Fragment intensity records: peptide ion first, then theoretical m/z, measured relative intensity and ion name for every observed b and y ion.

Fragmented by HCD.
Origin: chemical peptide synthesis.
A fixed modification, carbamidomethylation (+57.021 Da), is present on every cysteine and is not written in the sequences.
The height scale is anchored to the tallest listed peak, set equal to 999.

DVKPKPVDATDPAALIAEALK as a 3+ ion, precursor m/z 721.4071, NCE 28
-----
147.11  87 <y(1)>
215.10  94 <b(2)>
260.20  54 <y(2)>
331.23  38 <y(3)>
343.20  39 <b(3)>
440.25  49 <b(4)>
460.28  53 <y(4)>
498.81  999 <y(10)^2+>
526.29  165 <b(10)^2+>
531.31  163 <y(5)>
556.32  96 <y(11)^2+>
583.81  791 <b(11)^2+>
632.33  51 <b(12)^2+>
644.40  275 <y(6)>
667.85  182 <b(13)^2+>
703.37  239 <b(14)^2+>
757.48  282 <y(7)>
759.91  119 <b(15)^2+>
797.94  57 <y(16)^2+>
828.52  282 <y(8)>
851.97  58 <b(17)^2+>
879.49  46 <b(8)>
899.56  157 <y(9)>
910.51  142 <y(18)^2+>
950.53  66 <b(9)>
996.61  679 <y(10)>
1051.58  119 <b(10)>
1111.64  127 <y(11)>
1166.61  332 <b(11)>
-----

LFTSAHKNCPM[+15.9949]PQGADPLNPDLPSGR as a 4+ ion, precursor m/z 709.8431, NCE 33
-----
175.12  74 <y(1)>
208.62  45 <y(4)^2+>
232.14  26 <y(2)>
261.16  107 <b(2)>
319.17  54 <y(3)>
371.20  589 <y(7)^2+>
416.23  866 <y(4)>
428.22  87 <y(8)^2+>
529.31  829 <y(5)>
533.29  32 <y(10)^2+>
591.27  38 <b(16)^3+>
626.32  28 <y(12)^2+>
644.34  290 <y(6)>
652.30  73 <b(11)^2+>
657.34  54 <b(6)>
699.33  20 <b(19)^3+>
700.83  60 <b(12)^2+>
741.39  999 <y(7)>
764.86  80 <b(13)^2+>
785.43  49 <b(7)>
793.37  81 <b(14)^2+>
828.88  123 <b(15)^2+>
855.43  417 <y(8)>
886.40  896 <b(16)^2+>
899.47  40 <b(8)>
934.92  54 <b(17)^2+>
968.52  29 <y(9)>
991.47  70 <b(18)^2+>
1048.49  37 <b(19)^2+>
1059.50  61 <b(9)>
1303.59  104 <b(11)>
-----

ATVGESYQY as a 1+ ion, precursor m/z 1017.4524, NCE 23
-----
272.16  10 <b(3)>
310.14  228 <y(2)>
329.18  23 <b(4)>
458.22  209 <b(5)>
473.20  177 <y(3)>
545.26  306 <b(6)>
560.24  192 <y(4)>
689.28  74 <y(5)>
708.32  464 <b(7)>
746.30  386 <y(6)>
836.38  999 <b(8)>
845.37  362 <y(7)>
946.42  21 <y(8)>
-----

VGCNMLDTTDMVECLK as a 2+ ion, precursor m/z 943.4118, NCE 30
-----
147.11  102 <y(1)>
157.10  29 <b(2)>
260.20  132 <y(2)>
317.13  260 <b(3)>
420.23  436 <y(3)>
431.17  106 <b(4)>
549.27  474 <y(4)>
562.21  161 <b(5)>
648.34  241 <y(5)>
779.38  357 <y(6)>
790.32  35 <b(7)>
894.41  203 <y(7)>
995.45  291 <y(8)>
1096.50  530 <y(9)>
1107.44  30 <b(10)>
1211.53  999 <y(10)>
1324.61  782 <y(11)>
1455.65  195 <y(12)>
1569.70  150 <y(13)>
-----

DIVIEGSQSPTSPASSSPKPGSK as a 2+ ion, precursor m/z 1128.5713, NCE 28
-----
229.12  345 <b(2)>
328.19  879 <b(3)>
388.22  829 <y(4)>
441.27  325 <b(4)>
570.31  228 <b(5)>
613.37  355 <y(6)>
627.33  96 <b(6)>
700.40  127 <y(7)>
714.37  190 <b(7)>
787.43  134 <y(8)>
815.41  115 <y(17)^2+>
842.43  122 <b(8)>
843.92  463 <y(18)^2+>
874.46  150 <y(9)>
908.44  275 <y(19)^2+>
929.46  435 <b(9)>
964.98  311 <y(20)^2+>
1014.52  247 <y(21)^2+>
1042.55  593 <y(11)>
1071.06  90 <y(22)^2+>
1230.63  61 <y(13)>
1327.69  999 <y(14)>
1414.72  620 <y(15)>
1542.78  121 <y(16)>
1629.81  136 <y(17)>
1686.83  231 <y(18)>
1815.87  124 <y(19)>
-----

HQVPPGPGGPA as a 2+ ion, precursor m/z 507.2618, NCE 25
-----
187.11  999 <y(2)>
244.13  202 <y(3)>
266.12  202 <b(2)>
357.19  28 <b(7)^2+>
365.19  710 <b(3)>
385.70  150 <b(8)^2+>
398.20  300 <y(5)>
414.21  113 <b(9)^2+>
455.22  49 <y(6)>
462.25  52 <b(4)>
462.74  55 <b(10)^2+>
552.28  136 <y(7)>
616.32  333 <b(6)>
649.33  889 <y(8)>
770.39  190 <b(8)>
827.42  992 <b(9)>
-----

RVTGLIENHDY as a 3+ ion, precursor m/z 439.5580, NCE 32
-----
182.08  236 <y(1)>
414.25  665 <b(4)>
434.17  205 <y(3)>
527.33  999 <b(5)>
548.21  111 <y(4)>
640.41  69 <b(6)>
677.25  238 <y(5)>
790.34  51 <y(6)>
-----

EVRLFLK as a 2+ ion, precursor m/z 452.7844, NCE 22
-----
147.11  515 <y(1)>
260.20  137 <y(2)>
323.19  31 <b(5)^2+>
379.73  12 <b(6)^2+>
385.22  26 <b(3)>
388.26  637 <y(6)^2+>
407.27  43 <y(3)>
498.30  19 <b(4)>
520.35  17 <y(4)>
645.37  393 <b(5)>
676.45  48 <y(5)>
758.46  999 <b(6)>
-----